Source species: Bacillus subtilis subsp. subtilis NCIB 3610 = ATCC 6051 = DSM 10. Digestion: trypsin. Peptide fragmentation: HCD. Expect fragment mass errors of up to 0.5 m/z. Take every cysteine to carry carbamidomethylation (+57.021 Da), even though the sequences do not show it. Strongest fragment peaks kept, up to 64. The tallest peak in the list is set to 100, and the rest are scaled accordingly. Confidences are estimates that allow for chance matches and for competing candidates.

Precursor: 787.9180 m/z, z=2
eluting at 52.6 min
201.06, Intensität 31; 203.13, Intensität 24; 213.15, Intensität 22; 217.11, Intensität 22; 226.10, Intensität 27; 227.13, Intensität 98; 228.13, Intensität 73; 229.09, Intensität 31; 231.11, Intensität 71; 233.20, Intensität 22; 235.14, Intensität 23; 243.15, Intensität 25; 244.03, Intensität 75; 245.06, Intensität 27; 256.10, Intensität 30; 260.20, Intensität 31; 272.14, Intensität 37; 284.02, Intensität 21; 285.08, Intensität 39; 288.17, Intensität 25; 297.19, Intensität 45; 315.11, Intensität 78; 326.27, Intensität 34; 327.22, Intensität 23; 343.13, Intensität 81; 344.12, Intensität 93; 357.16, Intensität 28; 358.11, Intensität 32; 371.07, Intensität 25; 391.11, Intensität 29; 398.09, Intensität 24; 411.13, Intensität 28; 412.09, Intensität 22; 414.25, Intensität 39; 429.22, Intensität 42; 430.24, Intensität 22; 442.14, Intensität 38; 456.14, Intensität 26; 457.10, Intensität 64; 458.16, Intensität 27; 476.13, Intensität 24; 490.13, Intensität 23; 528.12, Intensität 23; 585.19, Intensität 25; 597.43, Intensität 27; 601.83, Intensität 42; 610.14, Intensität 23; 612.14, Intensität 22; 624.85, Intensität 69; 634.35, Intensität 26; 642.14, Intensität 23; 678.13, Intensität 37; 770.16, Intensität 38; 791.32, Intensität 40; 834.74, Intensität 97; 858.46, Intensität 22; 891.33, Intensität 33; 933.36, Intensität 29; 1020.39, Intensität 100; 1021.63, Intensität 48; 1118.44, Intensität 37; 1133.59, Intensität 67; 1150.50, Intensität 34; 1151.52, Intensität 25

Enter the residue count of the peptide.
16 residues long.

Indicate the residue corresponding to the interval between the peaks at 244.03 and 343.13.
Gap 99.10: valine (V), residue mass 99.07.

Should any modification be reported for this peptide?
No reportable modification.

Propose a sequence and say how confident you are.
ADGVVLGEGVGMVMLK [0.99]

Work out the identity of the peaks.
260.20	y_2
391.11	y_3
490.13	y_4
1020.39	y_10
1133.59	y_11
244.03	b_3
343.13	b_4
442.14	b_5
612.14	b_7
243.15	y_2-NH3
226.10	b_3-H2O
315.11	a_4

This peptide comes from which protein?
Polyketide synthase PksJ (pksJ, P40806), residues 4801 to 4816.